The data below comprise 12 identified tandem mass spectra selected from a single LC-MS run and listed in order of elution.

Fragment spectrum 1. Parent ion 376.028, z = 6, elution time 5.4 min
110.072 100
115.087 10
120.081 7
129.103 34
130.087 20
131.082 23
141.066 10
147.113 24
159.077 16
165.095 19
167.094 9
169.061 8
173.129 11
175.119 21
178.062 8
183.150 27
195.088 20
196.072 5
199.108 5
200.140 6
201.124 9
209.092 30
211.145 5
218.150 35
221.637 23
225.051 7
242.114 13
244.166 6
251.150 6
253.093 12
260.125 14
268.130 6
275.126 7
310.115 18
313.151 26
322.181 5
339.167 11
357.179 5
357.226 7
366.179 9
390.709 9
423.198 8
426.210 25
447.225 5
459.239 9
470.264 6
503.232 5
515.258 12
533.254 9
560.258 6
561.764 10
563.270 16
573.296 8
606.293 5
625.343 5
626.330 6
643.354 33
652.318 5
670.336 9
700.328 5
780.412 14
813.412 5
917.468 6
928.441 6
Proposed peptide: SATPIANGSLGHDIHHPRGDAK
Reliability: 0.99
Other contenders: none
Precursor neutral mass: 2250.124 Da
Cleavage: one end was not made by the enzyme
Identified fragments:
  110.07 immonium H
  129.10 y1-H2O
  130.09 y1-NH3
  131.08 a2
  141.07 b2-H2O
  147.11 y1
  159.08 b2
  167.09 y3++
  183.15 internal PI-CO
  195.09 internal GH
  199.11 internal TP
  200.14 y2-H2O
  201.12 y2-NH3
  211.15 internal PI
  218.15 y2
  242.11 b3-H2O
  251.15 internal IH
  253.09 internal HD
  260.13 b3
  275.13 internal HH
  310.12 internal GHD
  322.18 y6++
  339.17 b4-H2O
  357.18 b4
  366.18 internal HDI
  390.71 y7++
  423.20 internal LGHD
  426.21 internal PRGD
  447.23 y12+++
  459.24 y8++
  470.26 b5
  573.30 y10++
  625.34 y6-H2O
  626.33 y6-NH3
  643.35 y6
  670.34 y12++
  780.41 y7
  917.47 y8

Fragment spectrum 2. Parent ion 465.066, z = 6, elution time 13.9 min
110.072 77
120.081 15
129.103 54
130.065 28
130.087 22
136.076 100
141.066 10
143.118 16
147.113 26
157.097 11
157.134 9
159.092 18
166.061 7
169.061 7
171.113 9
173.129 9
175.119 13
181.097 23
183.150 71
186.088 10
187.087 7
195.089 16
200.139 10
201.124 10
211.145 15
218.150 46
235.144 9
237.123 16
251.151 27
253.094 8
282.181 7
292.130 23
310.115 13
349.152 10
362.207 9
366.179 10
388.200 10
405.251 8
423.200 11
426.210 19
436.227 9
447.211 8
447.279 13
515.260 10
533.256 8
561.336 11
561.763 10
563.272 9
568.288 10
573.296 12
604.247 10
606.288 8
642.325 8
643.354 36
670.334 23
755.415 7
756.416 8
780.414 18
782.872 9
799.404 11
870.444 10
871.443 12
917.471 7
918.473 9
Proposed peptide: YQGWSATPIANGSLGHDIHHPRGDAK
Reliability: 0.90
Other contenders: none
Precursor neutral mass: 2784.352 Da
Cleavage: one end was not made by the enzyme
Identified fragments:
  110.07 immonium H
  129.10 y1-H2O
  130.09 y1-NH3
  136.08 immonium Y
  143.12 internal LG-CO
  147.11 y1
  159.09 immonium W
  171.11 internal LG
  183.15 internal PI-CO
  186.09 internal QG
  187.09 y4-NH3++
  195.09 internal GH
  200.14 y2-H2O
  201.12 y2-NH3
  211.15 internal PI
  218.15 y2
  251.15 internal IH
  253.09 internal HD
  282.18 internal PIA
  292.13 b2
  310.12 internal GHD
  349.15 b3
  366.18 internal HDI
  423.20 internal LGHD
  426.21 internal PRGD
  573.30 y10++
  604.25 b5-H2O
  643.35 y6
  670.33 y12++
  780.41 y7
  917.47 y8
  918.47 y8 M+1

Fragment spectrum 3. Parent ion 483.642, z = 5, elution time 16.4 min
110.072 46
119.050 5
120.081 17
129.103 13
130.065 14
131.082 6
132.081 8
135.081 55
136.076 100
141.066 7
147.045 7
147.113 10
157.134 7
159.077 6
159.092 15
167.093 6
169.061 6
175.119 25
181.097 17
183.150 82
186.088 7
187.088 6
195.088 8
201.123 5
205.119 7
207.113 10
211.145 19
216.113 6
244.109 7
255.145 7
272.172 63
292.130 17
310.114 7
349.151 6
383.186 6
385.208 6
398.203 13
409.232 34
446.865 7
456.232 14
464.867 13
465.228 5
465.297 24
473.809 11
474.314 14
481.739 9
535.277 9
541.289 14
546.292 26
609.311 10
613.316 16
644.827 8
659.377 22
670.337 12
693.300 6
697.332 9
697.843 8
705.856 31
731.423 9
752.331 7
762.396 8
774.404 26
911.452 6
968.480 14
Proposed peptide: YQGWSATPIANGSLGHDIHHPR
Reliability: 0.99
Other contenders: none
Precursor neutral mass: 2413.174 Da
Cleavage: one end was not made by the enzyme
Identified fragments:
  110.07 immonium H
  131.08 internal SA-CO
  136.08 immonium Y
  141.07 internal SA-H2O
  159.08 internal SA
  159.09 immonium W
  167.09 internal GH-CO
  175.12 y1
  183.15 internal PI-CO
  186.09 internal QG
  195.09 internal GH
  201.12 internal SL
  205.12 y3++
  211.15 internal PI
  216.11 internal GW-CO
  244.11 internal GW
  255.15 y2-NH3
  272.17 y2
  292.13 b2
  310.11 internal GHD
  349.15 b3
  409.23 y3
  456.23 y7++
  541.29 y9++
  546.29 y4
  613.32 y11++
  659.38 y5
  670.34 y12++
  693.30 b6
  697.33 y13-NH3++
  705.86 y13++
  762.40 y14++
  774.40 y6
  911.45 y7
  968.48 y8

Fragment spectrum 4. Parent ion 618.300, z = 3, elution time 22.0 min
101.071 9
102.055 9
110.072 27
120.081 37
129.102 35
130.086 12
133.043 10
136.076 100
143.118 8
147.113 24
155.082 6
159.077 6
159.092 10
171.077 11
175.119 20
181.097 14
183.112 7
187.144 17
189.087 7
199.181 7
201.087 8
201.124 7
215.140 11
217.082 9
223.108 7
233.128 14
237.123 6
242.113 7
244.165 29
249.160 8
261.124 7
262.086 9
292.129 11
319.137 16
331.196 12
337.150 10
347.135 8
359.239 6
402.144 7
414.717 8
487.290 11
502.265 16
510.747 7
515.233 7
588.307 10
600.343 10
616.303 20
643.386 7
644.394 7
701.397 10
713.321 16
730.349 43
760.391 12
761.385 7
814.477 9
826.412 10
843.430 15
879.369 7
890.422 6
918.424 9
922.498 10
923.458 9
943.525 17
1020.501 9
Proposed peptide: GGSYIC[+57.0215]TGTLLNNGNSPK
Reliability: 0.90
Other contenders: none
Precursor neutral mass: 1851.878 Da
Cleavage: one end was not made by the enzyme
Identified fragments:
  129.10 y1-H2O
  130.09 y1-NH3
  133.04 immonium C(cam)
  136.08 immonium Y
  147.11 y1
  244.17 y2
  331.20 y3
  347.14 b4-H2O
  502.27 y5
  616.30 y6
  713.32 y7-NH3
  730.35 y7
  826.41 y15++
  843.43 y8
  879.37 b9-H2O

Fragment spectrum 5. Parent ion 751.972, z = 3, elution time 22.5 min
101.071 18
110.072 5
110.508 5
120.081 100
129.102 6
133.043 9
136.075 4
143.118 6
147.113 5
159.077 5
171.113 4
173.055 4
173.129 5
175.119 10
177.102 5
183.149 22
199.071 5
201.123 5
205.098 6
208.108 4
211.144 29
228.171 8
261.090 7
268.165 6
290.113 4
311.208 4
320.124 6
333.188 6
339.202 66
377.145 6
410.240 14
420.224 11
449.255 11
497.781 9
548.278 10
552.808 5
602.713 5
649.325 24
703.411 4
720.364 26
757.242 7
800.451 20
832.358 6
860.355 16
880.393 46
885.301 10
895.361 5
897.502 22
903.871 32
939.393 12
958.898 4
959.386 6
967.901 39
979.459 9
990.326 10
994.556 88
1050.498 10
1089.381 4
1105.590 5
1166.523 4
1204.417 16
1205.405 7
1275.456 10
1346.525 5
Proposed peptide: DGFGASGSC[+57.0215]EVDAVC[+57.0215]ATQSGTR with a sodium ion in place of a proton (+21.982 Da) (unlocalised)
Reliability: 0.90
Other contenders: none
Precursor neutral mass: 2252.894 Da
Identified fragments:
  101.07 immonium Q
  120.08 immonium F
  133.04 immonium C(cam)
  143.12 internal AV-CO
  159.08 internal AS
  171.11 internal AV
  173.06 b2
  175.12 y1
  177.10 internal GF-CO
  205.10 internal GF
  320.12 b3
  333.19 y3
  377.15 b4
  420.22 y4
  548.28 y5
  649.33 y6
  720.36 y7
  860.36 y16++
  880.39 y8
  895.36 y17-NH3++
  903.87 y17++
  939.39 y18++
  958.90 y19-H2O++
  959.39 y19-NH3++
  967.90 y19++
  979.46 y9
  990.33 b10
  1050.50 y10
  1089.38 b11
  1204.42 b12
  1275.46 b13

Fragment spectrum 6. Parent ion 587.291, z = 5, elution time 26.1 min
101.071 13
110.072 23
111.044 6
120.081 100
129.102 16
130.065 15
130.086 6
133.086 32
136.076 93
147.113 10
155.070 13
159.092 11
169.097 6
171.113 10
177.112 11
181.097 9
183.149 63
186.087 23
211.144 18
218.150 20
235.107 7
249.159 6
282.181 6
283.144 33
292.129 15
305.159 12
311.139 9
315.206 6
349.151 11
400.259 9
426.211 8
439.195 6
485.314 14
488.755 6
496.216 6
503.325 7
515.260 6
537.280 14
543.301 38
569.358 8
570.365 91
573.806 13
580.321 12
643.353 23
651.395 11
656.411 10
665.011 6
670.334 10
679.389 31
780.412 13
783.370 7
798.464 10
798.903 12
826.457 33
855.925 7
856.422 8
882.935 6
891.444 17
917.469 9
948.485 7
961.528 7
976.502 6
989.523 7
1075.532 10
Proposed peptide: FYQGWSATPIANGSLGHDIHHPRGDAK
Reliability: 0.90
Other contenders: none
Precursor neutral mass: 2931.419 Da
Cleavage: one end was not made by the enzyme
Identified fragments:
  101.07 immonium Q
  110.07 immonium H
  120.08 immonium F
  129.10 y1-H2O
  130.09 y1-NH3
  136.08 immonium Y
  147.11 y1
  159.09 immonium W
  218.15 y2
  282.18 internal PIA
  283.14 a2
  311.14 b2
  349.15 internal YQG
  426.21 internal PRGD
  439.20 b3
  496.22 b4
  643.35 y6
  670.33 y12++
  780.41 y7
  798.90 y15++
  855.93 y16++
  856.42 y16++ M+1
  882.94 y17-NH3++
  891.44 y17++
  917.47 y8

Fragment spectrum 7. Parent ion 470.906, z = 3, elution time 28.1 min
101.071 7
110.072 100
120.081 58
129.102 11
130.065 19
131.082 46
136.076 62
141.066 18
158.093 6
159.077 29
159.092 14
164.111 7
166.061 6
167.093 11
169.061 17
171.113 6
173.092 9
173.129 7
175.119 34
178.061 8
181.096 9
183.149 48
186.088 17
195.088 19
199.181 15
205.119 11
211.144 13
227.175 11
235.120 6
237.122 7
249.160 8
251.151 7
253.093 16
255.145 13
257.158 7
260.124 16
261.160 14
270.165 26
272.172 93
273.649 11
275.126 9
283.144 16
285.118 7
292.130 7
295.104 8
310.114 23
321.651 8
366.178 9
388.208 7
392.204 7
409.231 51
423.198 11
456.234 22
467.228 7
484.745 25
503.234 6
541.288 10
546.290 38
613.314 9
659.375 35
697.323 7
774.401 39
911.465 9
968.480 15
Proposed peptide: ANGSLGHDIHHPR
Reliability: 0.99
Other contenders: none
Precursor neutral mass: 1409.696 Da
Cleavage: one end was not made by the enzyme
Identified fragments:
  110.07 immonium H
  158.09 a2
  167.09 internal GH-CO
  169.06 b2-NH3
  171.11 internal LG
  175.12 y1
  186.09 b2
  195.09 internal GH
  205.12 y3++
  235.12 internal HP
  251.15 internal IH
  253.09 internal HD
  255.15 y2-NH3
  272.17 y2
  273.65 y4++
  275.13 internal HH
  310.11 internal GHD
  366.18 internal HDI
  388.21 internal IHH
  392.20 y3-NH3
  409.23 y3
  423.20 internal LGHD
  456.23 y7++
  484.75 y8++
  503.23 internal HDIH
  541.29 y9++
  546.29 y4
  613.31 y11++
  659.38 y5
  774.40 y6
  911.47 y7
  968.48 y8

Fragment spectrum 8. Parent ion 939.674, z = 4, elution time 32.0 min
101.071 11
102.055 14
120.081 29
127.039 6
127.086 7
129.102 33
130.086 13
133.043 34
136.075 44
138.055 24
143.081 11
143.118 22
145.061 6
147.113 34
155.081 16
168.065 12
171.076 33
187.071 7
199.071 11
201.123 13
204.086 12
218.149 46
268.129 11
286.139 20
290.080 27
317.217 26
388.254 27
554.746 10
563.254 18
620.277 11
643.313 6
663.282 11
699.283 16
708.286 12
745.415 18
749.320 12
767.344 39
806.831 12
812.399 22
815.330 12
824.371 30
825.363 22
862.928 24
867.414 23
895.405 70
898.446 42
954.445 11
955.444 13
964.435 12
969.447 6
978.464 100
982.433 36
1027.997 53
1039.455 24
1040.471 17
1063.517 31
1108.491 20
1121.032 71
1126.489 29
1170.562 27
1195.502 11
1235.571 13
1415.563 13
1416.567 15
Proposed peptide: AGYRDGFGASGSC[+57.0215]EVDAVC[+57.0215]ATQSGTRAYDNATAAVAK as its M+1 isotope
Reliability: 0.99
Other contenders: none
Precursor neutral mass: 3754.667 Da (M+1 peak)
Identified fragments:
  101.07 a2
  102.06 immonium E
  120.08 immonium F
  129.10 y1-H2O
  130.09 y1-NH3
  133.04 immonium C(cam)
  136.08 immonium Y
  143.08 internal AA
  145.06 internal SG
  147.11 y1
  187.07 internal DA
  201.12 y2-NH3
  218.15 y2
  286.14 internal VDA
  290.08 internal C[+57.0215]E
  317.22 y3
  388.25 y4
  554.75 b12-H2O++
  563.25 b5
  620.28 b6
  699.28 b14-H2O++
  708.29 b14++
  745.42 y8
  767.34 b7
  812.40 y16++
  815.33 b16++
  824.37 b8
  862.93 y17++
  867.41 a9
  895.41 b9
  898.45 y18++
  954.45 a10
  955.44 a10 M+1
  964.44 b10-H2O
  969.45 y19-H2O++
  978.46 y19++
  982.43 b10
  1028.00 y20++
  1039.46 b11
  1063.52 y21++
  1121.03 y22++
  1126.49 b12
  1170.56 y23++
  1415.56 b14
  1416.57 b14 M+1

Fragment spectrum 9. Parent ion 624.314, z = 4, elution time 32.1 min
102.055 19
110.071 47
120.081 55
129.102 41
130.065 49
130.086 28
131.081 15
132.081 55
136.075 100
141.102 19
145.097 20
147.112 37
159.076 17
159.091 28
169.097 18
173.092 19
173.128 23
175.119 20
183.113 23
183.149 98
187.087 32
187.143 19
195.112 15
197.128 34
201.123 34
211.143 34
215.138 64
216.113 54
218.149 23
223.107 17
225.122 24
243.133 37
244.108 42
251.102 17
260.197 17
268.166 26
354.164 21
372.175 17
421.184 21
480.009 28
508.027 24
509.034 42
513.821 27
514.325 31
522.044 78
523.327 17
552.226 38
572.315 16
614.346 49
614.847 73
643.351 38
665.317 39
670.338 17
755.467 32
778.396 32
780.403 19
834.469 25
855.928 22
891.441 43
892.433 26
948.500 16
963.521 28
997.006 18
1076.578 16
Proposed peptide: GWSATPIANGSLGHDIHHPRGDAK
Reliability: 0.90
Other contenders: none
Precursor neutral mass: 2493.227 Da
Cleavage: one end was not made by the enzyme
Identified fragments:
  110.07 immonium H
  129.10 y1-H2O
  130.09 y1-NH3
  147.11 y1
  159.09 immonium W
  187.09 y4-NH3++
  201.12 y2-NH3
  216.11 a2
  218.15 y2
  244.11 b2
  372.18 internal HHP
  643.35 y6
  670.34 y12++
  780.40 y7
  855.93 y16++
  891.44 y17++

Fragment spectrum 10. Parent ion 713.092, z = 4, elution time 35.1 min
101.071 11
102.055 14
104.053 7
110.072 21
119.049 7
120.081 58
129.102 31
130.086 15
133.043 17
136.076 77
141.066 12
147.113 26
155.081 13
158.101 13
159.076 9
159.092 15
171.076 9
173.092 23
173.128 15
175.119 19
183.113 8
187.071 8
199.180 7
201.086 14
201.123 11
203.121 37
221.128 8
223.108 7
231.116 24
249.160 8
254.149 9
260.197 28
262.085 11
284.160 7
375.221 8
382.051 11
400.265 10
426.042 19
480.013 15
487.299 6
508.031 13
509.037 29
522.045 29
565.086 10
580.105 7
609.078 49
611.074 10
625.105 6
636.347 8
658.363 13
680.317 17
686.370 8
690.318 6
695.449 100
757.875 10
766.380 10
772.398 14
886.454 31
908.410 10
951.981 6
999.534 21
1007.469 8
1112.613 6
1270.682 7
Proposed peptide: MVFTSSADGGSYIC[+57.0215]TGTLLNNGNSPKR as its M+2 isotope
Reliability: 0.90
Other contenders: none
Precursor neutral mass: 2848.339 Da (M+2 peak)
Identified fragments:
  104.05 immonium M
  120.08 immonium F
  133.04 immonium C(cam)
  136.08 immonium Y
  175.12 y1
  203.12 a2
  231.12 b2
  400.27 y3
  487.30 y4
  658.36 y6
  686.37 y13++
  757.88 y14-NH3++
  766.38 y14++
  772.40 y7
  886.45 y8
  999.53 y9
  1112.61 y10
  1270.68 y12

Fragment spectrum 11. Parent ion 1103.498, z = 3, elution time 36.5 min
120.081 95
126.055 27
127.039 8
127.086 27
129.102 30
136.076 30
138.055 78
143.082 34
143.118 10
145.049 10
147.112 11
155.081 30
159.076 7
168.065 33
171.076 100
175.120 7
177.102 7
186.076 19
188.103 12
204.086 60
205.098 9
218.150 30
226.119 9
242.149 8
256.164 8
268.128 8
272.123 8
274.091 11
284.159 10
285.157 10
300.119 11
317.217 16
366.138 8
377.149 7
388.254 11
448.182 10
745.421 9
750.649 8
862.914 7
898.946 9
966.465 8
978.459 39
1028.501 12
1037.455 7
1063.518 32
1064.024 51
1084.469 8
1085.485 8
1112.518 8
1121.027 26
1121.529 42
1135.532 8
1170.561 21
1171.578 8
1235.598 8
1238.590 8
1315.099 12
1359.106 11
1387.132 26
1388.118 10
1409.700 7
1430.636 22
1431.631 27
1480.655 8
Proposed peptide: DGFGASGSC[+57.0215]EVDAVC[+57.0215]ATQSGTRAYDNATAAVAK as its M+1 isotope
Reliability: 0.90
Other contenders: none
Precursor neutral mass: 3307.472 Da (M+1 peak)
Identified fragments:
  120.08 immonium F
  129.10 y1-H2O
  136.08 immonium Y
  147.11 y1
  218.15 y2
  242.15 internal AAV
  317.22 y3
  377.15 b4
  388.25 y4
  448.18 b5
  745.42 y8
  978.46 y19++
  1063.52 y21++
  1064.02 y21++ M+1
  1112.52 y22-NH3++
  1121.03 y22++
  1121.53 y22++ M+1
  1170.56 y23++
  1315.10 y25++
  1387.13 y27++
  1430.64 y28++

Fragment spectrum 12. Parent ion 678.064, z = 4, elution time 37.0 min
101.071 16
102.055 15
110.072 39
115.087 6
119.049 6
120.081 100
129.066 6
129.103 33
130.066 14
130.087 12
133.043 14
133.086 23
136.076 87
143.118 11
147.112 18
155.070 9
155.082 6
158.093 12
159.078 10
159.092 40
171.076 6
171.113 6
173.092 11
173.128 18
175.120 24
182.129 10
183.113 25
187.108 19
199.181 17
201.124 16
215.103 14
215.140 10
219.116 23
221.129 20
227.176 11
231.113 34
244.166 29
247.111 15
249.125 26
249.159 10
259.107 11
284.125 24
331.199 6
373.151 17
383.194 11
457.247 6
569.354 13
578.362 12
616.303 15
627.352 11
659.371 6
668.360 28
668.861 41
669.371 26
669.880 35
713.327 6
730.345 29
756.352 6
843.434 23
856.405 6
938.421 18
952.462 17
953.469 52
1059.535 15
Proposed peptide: M[+15.9949]VFTSSADGGSYIC[+57.0215]TGTLLNNGNSPK as its M+2 isotope
Reliability: 0.90
Other contenders: none
Precursor neutral mass: 2708.227 Da (M+2 peak)
Identified fragments:
  120.08 immonium F
  129.10 y1-H2O
  130.09 y1-NH3
  133.04 immonium C(cam)
  136.08 immonium Y
  147.11 y1
  183.11 b2-CH4SO
  219.12 a2
  244.17 y2
  247.11 b2
  331.20 y3
  616.30 y6
  713.33 y7-NH3
  730.35 y7
  843.43 y8

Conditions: Enzyme used for proteolysis: trypsin. Spectra from Q Exactive, fragmentation method HCD.